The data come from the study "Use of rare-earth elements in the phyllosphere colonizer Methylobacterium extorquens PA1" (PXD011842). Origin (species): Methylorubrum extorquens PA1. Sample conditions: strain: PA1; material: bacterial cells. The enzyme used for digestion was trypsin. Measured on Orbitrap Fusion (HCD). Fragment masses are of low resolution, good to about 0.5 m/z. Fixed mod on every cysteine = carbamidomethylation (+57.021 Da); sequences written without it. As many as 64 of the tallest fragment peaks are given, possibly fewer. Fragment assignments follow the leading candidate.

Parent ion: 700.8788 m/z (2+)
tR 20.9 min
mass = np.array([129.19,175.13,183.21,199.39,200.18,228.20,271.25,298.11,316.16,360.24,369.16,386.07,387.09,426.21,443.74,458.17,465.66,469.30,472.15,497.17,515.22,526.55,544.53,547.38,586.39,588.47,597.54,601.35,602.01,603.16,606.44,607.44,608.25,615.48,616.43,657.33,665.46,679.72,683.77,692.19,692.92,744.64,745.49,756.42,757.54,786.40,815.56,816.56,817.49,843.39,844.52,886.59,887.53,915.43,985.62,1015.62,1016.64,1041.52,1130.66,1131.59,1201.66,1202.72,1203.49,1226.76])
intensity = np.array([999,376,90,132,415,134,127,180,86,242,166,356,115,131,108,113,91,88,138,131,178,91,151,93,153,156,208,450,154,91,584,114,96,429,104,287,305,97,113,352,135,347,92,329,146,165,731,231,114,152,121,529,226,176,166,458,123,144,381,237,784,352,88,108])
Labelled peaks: {"y12": 1201.66, "y8": 815.56, "y9": 886.59, "y10": 1015.62, "y12++": 601.35, "y6": 615.48, "b2": 200.18, "y11": 1130.66, "y1": 175.13, "y12 isotope": 1202.72, "precursor-H2O++": 692.19, "y7": 744.64, "y13++": 665.46, "b7": 657.33, "y3": 360.24, "y11 isotope": 1131.59, "y8 isotope": 816.56, "y9 isotope": 887.53, "b5": 515.22, "b4-NH3": 369.16, "b8": 786.40, "b6": 586.39, "y5": 544.53, "b11": 1041.52, "b3": 271.25, "y10 isotope": 1016.64, "b13": 1226.76, "y9++": 443.74, "y6 isotope": 616.43, "y7 isotope": 745.49, "b2-NH3": 183.21}
Putative peptide: AKADEAAEAALGKR, very strong
Formula: C58H101N19O21 | Calculated mass: 1399.7419 Da | Precursor error: +0.8 ppm | Matched intensity: 60% | Cleavages seen: 11 of 13 | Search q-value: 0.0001 | Precursor neutral mass: 1399.743 Da